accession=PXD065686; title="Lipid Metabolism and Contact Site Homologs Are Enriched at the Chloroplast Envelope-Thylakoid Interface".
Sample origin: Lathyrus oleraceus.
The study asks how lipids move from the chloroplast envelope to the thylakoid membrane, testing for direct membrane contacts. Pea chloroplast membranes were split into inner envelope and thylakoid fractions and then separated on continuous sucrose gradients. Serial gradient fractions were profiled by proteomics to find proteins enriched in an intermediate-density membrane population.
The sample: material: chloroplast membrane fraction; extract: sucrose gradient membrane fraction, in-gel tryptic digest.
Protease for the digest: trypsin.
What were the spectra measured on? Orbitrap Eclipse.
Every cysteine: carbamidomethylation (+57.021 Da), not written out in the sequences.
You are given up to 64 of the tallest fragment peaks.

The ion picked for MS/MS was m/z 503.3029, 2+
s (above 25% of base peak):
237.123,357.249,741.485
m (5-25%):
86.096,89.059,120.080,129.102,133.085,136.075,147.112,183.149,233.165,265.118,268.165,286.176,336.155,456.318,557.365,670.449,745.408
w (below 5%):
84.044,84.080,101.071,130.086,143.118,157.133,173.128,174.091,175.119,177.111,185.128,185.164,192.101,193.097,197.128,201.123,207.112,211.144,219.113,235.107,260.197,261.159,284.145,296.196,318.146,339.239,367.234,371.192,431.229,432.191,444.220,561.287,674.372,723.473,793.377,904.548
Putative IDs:
  TYALTVPLK - almost certain
Mods: none
Formula: C48H80N10O13
Share of listed intensity explained: 81%
Bond coverage: 8 of 8
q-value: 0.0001
Organism: Pisum sativum
Fragment assignments:
- 147.112: y1
- 260.197: y2
- 357.249: y3
- 456.318: y4
- 557.365: y5
- 670.449: y6
- 741.485: y7
- 904.548: y8
- 265.118: b2
- 336.155: b3
- 129.102: y1-H2O
- 130.086: y1-NH3
- 339.239: y3-H2O
- 723.473: y7-H2O
- 318.146: b3-H2O
- 431.229: b4-H2O
- 237.123: a2
- 157.133: int(AL-CO)
- 173.128: int(TV-CO)
- 183.149: int(PL-CO)
- 185.128: int(AL)
- 197.128: int(VP)
- 201.123: int(TV)
- 207.112: int(YA-CO)
- 211.144: int(PL)
- 235.107: int(YA)
- 268.165: int(ALT-H2O)
- 286.176: int(ALT)
- 84.080: Imm-K-NH3
- 86.096: Imm-L/I
- 136.075: Imm-Y